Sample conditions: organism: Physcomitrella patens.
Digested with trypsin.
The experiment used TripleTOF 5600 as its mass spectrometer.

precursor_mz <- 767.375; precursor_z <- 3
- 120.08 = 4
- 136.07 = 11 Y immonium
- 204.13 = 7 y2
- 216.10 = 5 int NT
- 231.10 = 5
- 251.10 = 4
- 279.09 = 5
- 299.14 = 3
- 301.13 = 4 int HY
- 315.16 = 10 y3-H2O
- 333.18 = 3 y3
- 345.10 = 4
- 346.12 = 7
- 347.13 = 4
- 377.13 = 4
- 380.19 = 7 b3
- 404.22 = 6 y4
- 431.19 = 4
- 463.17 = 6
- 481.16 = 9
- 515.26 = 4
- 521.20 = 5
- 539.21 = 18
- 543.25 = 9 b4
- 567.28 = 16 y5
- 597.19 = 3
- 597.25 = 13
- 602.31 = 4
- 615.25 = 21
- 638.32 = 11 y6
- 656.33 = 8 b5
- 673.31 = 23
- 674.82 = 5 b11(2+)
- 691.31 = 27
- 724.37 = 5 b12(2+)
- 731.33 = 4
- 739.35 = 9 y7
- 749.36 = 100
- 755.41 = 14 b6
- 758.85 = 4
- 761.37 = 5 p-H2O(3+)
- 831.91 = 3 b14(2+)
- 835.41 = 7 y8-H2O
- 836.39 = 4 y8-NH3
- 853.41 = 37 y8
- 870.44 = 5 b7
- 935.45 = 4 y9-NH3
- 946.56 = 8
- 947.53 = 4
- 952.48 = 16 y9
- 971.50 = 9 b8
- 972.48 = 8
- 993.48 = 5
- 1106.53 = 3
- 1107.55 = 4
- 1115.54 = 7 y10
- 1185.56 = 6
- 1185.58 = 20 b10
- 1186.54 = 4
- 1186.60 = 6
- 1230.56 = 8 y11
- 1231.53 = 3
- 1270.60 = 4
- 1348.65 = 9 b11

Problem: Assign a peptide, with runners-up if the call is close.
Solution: LEHYIVDTVDYVNTAYAEGK (99%)

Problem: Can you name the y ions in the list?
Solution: y2, y3, y4, y5, y6, y7, y8, y9, y10 and y11.

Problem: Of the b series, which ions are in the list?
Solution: b3, b4, b5, b6, b7, b8, b10, b11, b12 and b14.